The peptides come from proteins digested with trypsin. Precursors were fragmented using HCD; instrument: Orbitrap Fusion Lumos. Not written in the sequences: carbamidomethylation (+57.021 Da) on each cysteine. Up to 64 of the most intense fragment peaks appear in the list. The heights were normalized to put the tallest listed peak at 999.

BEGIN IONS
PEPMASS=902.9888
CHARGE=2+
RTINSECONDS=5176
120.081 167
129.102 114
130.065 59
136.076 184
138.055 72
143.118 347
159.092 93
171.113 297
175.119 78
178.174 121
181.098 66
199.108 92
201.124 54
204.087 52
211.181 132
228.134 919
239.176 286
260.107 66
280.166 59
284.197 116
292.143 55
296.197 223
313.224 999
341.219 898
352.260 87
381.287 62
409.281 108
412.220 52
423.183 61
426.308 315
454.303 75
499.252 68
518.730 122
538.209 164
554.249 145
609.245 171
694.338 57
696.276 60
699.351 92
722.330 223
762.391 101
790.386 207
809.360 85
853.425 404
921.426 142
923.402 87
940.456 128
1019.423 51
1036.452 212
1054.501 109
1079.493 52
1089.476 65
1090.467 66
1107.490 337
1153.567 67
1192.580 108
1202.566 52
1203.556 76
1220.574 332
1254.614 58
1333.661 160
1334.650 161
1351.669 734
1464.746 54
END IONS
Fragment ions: 313.22 [a4] | 228.13 [b3] | 341.22 [b4] | 1351.67 [y13] | 853.43 [y8] | 143.12 [a2] | 426.31 [a5] | 171.11 [b2] | 609.25 [internal PGHMDA] | 538.21 [internal PGHMD] | 1334.65 [y13-NH3] | 1333.66 [y13-H2O] | 940.46 [y9] | 284.20 [internal IGL] | 1054.50 [y10] | 699.35 [y6] | 454.30 [b5] | 499.25 [internal PTVNS] | 1153.57 [y11] | 423.18 [internal PGHM] | 1254.61 [y12] | 292.14 [internal PGH] | 1464.75 [y14] | 412.22 [internal PTVN]
Match: GIGLIPTVNSPGHMDAIL [almost certain]
Chemical formula: C80H133N21O24S; Calculated monoisotopic mass: 1803.9553 Da; Share of listed intensity explained: 58%; Bond coverage: 10 of 17; Peptide ends: one end was not made by the enzyme